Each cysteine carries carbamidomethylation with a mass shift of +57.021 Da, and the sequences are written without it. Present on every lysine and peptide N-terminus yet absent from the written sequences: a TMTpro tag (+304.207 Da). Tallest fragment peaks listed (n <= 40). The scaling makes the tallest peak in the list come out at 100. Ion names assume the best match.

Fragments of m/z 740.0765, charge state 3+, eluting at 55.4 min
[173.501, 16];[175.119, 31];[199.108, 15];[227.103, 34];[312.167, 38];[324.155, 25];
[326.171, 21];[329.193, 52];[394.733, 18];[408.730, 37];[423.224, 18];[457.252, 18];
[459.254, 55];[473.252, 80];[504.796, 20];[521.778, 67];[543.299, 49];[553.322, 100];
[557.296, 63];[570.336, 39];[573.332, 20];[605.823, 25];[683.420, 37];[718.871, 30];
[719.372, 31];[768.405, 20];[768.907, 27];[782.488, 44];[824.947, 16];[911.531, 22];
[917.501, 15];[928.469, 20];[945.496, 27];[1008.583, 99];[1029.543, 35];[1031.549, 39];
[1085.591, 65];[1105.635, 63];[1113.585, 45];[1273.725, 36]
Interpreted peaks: {"y10++": 553.322, "y9": 1008.583, "b5++": 473.252, "b6++": 521.778, "a7": 1085.591, "b7++": 557.296, "y10": 1105.635, "y3": 329.193, "b7": 1113.585, "y7": 782.488, "y5": 570.336, "y3-NH3": 312.167, "y6": 683.420, "b4++": 408.730, "y12": 1273.725, "internal EP": 227.103, "b10++ isotope": 719.372, "y1": 175.119, "b10++": 718.871, "b5": 945.496, "b11++ isotope": 768.907, "b8++": 605.823, "internal PPE": 324.155, "y8": 911.531, "internal PEV": 326.171, "b2-NH3": 573.332, "b11++": 768.405, "y9++": 504.796, "b5-NH3": 928.469, "internal PPEV": 423.224, "y4": 457.252, "b12++": 824.947, "internal EP-CO": 199.108, "a5": 917.501}
Proposed peptide: REPEEPAPPEVLLQPGR - confident
Mods: only the fixed ones
Chemical formula: C92[13C]7H161N25[15N]2O30
Calculated mass: 2217.2078 Da
Precursor error: -0.1 ppm
Cleavages seen: 12 of 16
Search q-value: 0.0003
Measured neutral mass: 2217.208 Da

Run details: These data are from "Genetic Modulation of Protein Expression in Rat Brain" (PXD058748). Sample from Rattus norvegicus. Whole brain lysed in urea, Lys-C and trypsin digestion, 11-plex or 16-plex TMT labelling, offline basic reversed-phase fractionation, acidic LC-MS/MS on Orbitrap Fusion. Sample details: material: whole brain. Digest: trypsin. Fragment spectra were generated by HCD and measured on Orbitrap Fusion.